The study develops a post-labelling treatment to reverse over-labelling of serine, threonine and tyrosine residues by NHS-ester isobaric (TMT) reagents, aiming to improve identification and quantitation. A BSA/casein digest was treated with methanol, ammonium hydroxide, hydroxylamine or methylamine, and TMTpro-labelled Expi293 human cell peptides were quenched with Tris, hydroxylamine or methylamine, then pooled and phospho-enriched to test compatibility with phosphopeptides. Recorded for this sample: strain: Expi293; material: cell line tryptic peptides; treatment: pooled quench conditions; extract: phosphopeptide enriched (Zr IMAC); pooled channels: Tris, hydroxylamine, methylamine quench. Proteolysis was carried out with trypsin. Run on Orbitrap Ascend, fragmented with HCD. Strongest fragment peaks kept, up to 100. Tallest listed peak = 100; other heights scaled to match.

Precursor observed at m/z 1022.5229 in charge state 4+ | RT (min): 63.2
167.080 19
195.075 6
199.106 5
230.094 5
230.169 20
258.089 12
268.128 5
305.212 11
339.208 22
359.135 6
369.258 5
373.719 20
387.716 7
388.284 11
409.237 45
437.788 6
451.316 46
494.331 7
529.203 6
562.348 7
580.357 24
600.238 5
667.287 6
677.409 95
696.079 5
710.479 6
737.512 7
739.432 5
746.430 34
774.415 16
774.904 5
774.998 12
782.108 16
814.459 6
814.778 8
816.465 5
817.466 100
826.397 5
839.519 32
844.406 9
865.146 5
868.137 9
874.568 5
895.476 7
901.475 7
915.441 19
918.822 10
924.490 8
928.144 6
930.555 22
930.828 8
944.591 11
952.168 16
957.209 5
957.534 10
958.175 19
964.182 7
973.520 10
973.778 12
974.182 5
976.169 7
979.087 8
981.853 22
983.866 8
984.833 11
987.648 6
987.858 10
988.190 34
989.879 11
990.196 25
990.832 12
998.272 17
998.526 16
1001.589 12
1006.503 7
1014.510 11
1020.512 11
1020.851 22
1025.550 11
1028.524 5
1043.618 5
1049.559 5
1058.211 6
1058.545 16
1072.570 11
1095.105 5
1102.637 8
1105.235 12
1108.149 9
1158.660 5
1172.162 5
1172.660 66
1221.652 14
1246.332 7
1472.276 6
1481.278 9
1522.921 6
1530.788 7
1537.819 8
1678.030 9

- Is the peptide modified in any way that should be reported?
  Yes, as follows: a TMTpro tag on the N-terminus, a TMTpro tag on K1, a TMTpro tag on K4, phosphorylation on S9, carbamidomethylation on C14, phosphorylation on S21 and a TMTpro tag on K24.

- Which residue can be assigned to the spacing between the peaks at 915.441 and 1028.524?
  The gap is 113.083, which matches leucine or isoleucine (L/I), residue mass 113.084.

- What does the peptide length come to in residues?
  Length: 24 residues.

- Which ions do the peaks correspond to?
  451.316 = y1 +K[TMTpro]; 580.357 = y2 +E; 677.409 = y3 +P; 339.208 = y3(2+); 844.406 = y4 +S[Phospho]; 915.441 = y5 +A; 1028.524 = y6 +I; 737.512 = b1 +[TMTpro]-K[TMTpro]; 369.258 = b1(2+); 874.568 = b2 +H; 437.788 = b2(2+); 987.648 = b3 +I; 494.331 = b3(2+); 710.479 = b4(2+) +K[TMTpro]; 774.998 = b5(2+) +E; 1678.030 = b6 +E; 839.519 = b6(2+); 944.591 = b8(2+) +PL; 1221.652 = b12(2+); 1020.512 = b18(3+); 1058.211 = b19(3+) +I; 562.348 = y2-18; 746.430 = y4-98; 826.397 = y4-18; 373.719 = y4-98(2+); 817.466 = y5-98; 409.237 = y5-98(2+); 930.555 = y6-98; 1001.589 = y7-98; 1102.637 = y8-98; 1043.618 = b10-98(2+); 1108.149 = b11-98(2+); 1172.660 = b12-98(2+); 1481.278 = b18-98(2+); 1537.819 = b19-98(2+); 230.094 = int(PC[Carbamidomethyl]-28); 258.089 = int(PC[Carbamidomethyl]); 359.135 = int(PC[Carbamidomethyl]T); 305.212 = whole tag; 1020.851 = b18(3+) isotope; 1058.545 = b19(3+) isotope

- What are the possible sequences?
  1. [TMTpro]-K[TMTpro]HIK[TMTpro]EEPLS[Phospho]EEEPC[Carbamidomethyl]TSTAIAS[Phospho]PEK[TMTpro]	0.99